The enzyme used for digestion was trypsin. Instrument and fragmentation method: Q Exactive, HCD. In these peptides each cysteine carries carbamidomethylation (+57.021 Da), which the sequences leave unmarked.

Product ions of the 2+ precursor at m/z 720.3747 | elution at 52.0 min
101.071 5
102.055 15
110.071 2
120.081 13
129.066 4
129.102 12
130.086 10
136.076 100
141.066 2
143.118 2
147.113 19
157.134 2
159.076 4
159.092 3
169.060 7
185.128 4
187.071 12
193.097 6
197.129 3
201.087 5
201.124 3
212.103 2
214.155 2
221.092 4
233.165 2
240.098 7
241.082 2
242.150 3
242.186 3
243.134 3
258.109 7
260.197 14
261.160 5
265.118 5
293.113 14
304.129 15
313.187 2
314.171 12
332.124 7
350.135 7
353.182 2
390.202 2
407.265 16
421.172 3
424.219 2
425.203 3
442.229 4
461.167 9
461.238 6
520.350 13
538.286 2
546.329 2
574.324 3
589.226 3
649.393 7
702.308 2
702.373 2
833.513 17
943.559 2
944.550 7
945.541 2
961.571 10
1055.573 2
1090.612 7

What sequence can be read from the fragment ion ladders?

Precursor neutral mass is 1438.735 Da (m/z 720.3747, charge state 2+).

y ladder, read from the C-terminal end, beginning with water plus a proton (19.018):
y1 147.113: +128.095 = K
y2 260.197: +113.084 = L/I
y3 407.265: +147.068 = F
y4 520.350: +113.085 = L/I
y5 649.393: +129.043 = E
y7 833.513: +184.120 = a mass that would fit A + L/I
y8 961.571: +128.058 = Q
y9 1090.612: +129.041 = E
From the last y ion to the whole peptide (MH+): 349.13 = a mass that would fit W + Y

b series read N-terminus first; origin at a proton (1.007):
b(n) 187.071: +186.064 = a mass that would fit W, or A + D, or E + G
b(n) 350.135: +163.064 = Y

Sequence with mass gaps: (186.064 Da)YEQ(184.120 Da)ELFLK. Leu and Ile weigh the same, so both are written L.

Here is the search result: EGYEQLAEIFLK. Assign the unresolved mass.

186.064 Da is EG, whose residues add up to 186.064.
184.120 Da is LA, whose residues add up to 184.121.
Peptide mass: 1438.734 Da (calculated).

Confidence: 99%
Identified fragments: 101.071 (immonium Q), 102.055 (a1), 120.081 (immonium F), 129.102 (y1-H2O), 130.086 (y1-NH3), 136.076 (immonium Y), 147.113 (y1), 157.134 (internal-LA-CO), 159.076 (a2), 169.060 (b2-H2O), 185.128 (internal-LA), 187.071 (b2), 193.097 (internal-GY-CO), 201.087 (internal-AE), 214.155 (internal-QL-CO), 221.092 (internal-GY), 233.165 (internal-IF-CO), 240.098 (internal-EQ-H2O), 242.150 (internal-QL), 242.186 (y2-H2O), 243.134 (internal-EI), 258.109 (internal-EQ), 260.197 (y2), 261.160 (internal-IF), 265.118 (internal-YE-CO), 293.113 (internal-YE), 313.187 (internal-QLA), 314.171 (internal-LAE), 332.124 (b3-H2O), 350.135 (b3), 390.202 (internal-EIF), 407.265 (y3), 421.172 (internal-YEQ), 442.229 (internal-EQLA), 461.167 (b4-H2O), 461.238 (internal-AEIF), 520.350 (y4), 589.226 (b5-H2O), 649.393 (y5), 702.308 (b6-H2O), 833.513 (y7), 943.559 (y8-H2O), 944.550 (y8-NH3), 961.571 (y8), 1090.612 (y9)